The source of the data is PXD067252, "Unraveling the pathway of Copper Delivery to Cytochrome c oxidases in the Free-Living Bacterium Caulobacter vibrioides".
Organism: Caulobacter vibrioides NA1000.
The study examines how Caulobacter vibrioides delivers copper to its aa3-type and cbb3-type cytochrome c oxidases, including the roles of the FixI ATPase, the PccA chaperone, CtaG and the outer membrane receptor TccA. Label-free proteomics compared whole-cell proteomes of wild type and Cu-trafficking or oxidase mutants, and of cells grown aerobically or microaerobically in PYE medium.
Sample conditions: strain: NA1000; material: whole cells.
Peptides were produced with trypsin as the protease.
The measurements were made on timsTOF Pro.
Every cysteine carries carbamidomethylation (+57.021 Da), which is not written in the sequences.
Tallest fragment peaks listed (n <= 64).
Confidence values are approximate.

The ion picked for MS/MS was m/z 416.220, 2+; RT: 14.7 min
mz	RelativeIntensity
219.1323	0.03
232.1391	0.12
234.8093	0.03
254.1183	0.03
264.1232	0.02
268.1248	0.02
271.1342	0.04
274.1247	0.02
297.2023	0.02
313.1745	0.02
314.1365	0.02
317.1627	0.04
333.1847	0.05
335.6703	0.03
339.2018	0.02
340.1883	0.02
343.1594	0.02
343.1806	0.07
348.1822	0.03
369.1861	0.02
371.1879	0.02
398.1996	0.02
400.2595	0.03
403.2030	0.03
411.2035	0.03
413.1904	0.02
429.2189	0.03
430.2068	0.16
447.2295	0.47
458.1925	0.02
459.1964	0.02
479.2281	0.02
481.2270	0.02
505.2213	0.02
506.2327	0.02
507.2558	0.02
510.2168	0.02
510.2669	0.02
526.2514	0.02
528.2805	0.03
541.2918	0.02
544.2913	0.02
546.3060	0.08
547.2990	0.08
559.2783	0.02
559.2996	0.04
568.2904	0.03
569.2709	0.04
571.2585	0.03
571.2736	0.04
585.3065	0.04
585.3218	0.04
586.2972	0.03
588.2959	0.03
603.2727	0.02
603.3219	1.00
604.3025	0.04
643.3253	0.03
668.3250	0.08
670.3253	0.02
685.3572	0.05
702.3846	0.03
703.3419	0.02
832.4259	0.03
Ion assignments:
  232.1391 y2
  333.1847 y3
  447.2295 y4
  546.3060 y5
  603.3219 y6
  702.3846 y7
  429.2189 y4-H2O
  430.2068 y4-NH3
  528.2805 y5-H2O
  585.3065 y6-H2O
  586.2972 y6-NH3
  685.3572 y7-NH3
  343.1806 y7-NH3++
  268.1248 b3-H2O
Plausible peptides:
#1 EVGVNTGR (confidence 99%)
Chemical formula: C33H58N12O13; Share of listed intensity explained: 61%; Cleavages seen: 6 of 7; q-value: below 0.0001; Protein match: Adenylosuccinate synthetase (purA, B8H3C9); Measured neutral mass: 830.425 Da; Order not fixed by the main ion series: G7-R8